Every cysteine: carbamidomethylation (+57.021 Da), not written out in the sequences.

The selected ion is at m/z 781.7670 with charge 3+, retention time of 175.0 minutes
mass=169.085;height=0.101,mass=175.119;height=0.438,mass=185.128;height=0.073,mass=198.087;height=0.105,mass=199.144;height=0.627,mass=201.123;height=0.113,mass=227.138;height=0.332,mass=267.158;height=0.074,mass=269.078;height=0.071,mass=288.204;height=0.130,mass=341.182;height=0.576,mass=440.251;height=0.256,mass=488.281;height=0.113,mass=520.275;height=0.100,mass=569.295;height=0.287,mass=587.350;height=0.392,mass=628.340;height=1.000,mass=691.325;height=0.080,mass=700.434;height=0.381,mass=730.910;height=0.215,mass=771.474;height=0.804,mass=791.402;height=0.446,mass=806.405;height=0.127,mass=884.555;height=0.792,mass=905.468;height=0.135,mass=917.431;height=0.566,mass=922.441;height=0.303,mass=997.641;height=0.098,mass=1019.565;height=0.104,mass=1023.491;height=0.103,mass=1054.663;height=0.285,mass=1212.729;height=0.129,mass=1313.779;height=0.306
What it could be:
#1 [Delta:H(2)C(2)]-SLNVESNFITGTGILALVEALR (0.85)
#2 something unlisted (0.15)
Monoisotopic mass: 2342.2846 Da | Explained intensity: 68% | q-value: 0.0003 | Residues whose order the peaks leave open: S1-L2, S6-F8, G11-T12, E19-A20
Identified fragments: {"y7": 771.474, "y8": 884.555, "a2": 199.144, "b3": 341.182, "b8": 917.431, "y1": 175.119, "y5": 587.350, "y6": 700.434, "b2": 227.138, "y13": 1313.779, "b5": 569.295, "y10": 1054.663, "b4": 440.251, "y2": 288.204, "y12": 1212.729, "y4": 488.281, "y9": 997.641, "internal LA": 185.128}

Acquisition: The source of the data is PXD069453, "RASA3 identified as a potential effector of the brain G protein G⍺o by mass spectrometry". Sample from Mus musculus. Recorded for this sample: material: whole brain lysate immunoprecipitate; treatment: control IgG IP; extract: gel plug in-gel tryptic digest. Cleavage enzyme: trypsin. These spectra were measured on Q Exactive Plus.